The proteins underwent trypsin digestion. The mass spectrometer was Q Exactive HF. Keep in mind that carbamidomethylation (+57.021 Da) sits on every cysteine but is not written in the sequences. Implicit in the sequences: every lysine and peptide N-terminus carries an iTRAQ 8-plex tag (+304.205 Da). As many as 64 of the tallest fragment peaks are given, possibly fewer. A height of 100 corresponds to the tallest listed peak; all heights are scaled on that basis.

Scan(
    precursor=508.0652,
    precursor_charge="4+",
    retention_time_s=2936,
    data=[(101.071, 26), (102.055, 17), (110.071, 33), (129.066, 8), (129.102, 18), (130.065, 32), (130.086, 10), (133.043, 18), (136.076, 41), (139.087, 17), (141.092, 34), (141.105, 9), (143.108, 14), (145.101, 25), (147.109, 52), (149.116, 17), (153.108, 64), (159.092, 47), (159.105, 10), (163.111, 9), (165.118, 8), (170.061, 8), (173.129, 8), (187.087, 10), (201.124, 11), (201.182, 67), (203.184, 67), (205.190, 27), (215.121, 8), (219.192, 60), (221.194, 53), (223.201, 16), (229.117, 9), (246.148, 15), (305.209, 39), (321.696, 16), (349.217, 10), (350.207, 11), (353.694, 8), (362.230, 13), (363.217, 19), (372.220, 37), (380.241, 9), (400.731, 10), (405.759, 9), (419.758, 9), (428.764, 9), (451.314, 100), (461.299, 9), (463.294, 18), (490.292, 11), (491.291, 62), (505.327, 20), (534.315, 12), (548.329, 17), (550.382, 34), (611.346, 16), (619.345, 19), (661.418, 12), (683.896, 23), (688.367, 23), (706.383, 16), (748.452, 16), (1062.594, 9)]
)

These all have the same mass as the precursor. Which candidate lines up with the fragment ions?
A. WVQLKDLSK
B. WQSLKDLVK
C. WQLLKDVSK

WQSLKDLVK, listed as B. How many b and y ions match? 2 for A, 6 for B and 3 for C.

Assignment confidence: confident, 99%
Peak assignments: 451.314 (y1) | 550.382 (y2) | 491.291 (b1) | 619.345 (b2) | 706.383 (b3) | 683.896 (b6^2) | 688.367 (b3-H2O) | 463.294 (a1) | 661.418 (internal-LKD) | 101.071 (immonium Q) | 159.092 (immonium W) | 305.209 (intact tag)